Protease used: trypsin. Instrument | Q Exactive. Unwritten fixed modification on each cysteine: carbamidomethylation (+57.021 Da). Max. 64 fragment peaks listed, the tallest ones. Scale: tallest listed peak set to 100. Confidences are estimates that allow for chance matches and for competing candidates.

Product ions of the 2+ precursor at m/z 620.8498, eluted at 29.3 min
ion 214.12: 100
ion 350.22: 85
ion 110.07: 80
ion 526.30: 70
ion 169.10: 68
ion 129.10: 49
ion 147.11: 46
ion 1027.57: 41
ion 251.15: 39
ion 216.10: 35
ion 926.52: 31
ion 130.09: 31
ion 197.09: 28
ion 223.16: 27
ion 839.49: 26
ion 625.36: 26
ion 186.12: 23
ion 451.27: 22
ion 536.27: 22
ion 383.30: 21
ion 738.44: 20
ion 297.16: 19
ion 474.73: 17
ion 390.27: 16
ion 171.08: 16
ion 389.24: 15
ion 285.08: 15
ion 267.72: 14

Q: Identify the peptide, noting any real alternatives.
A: VNTSTIVHIEK (almost certain, 99%)

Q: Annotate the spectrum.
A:
m/z 110.07: imm(H)
m/z 129.10: y1-H2O
m/z 130.09: y1-NH3
m/z 147.11: y1
m/z 186.12: a2
m/z 197.09: b2-NH3
m/z 214.12: b2
m/z 216.10: int. NT
m/z 223.16: int. HI-CO
m/z 251.15: int. HI
m/z 297.16: b3-H2O
m/z 389.24: y3
m/z 526.30: y4
m/z 625.36: y5
m/z 738.44: y6
m/z 839.49: y7
m/z 926.52: y8
m/z 1027.57: y9

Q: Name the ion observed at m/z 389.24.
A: m/z 389.24 is due to y3, that is, the last 3 residues (IEK), charge 1+.

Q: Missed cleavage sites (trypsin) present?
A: It has none.

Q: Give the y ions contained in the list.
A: y1, y3, y4, y5, y6, y7, y8 and y9.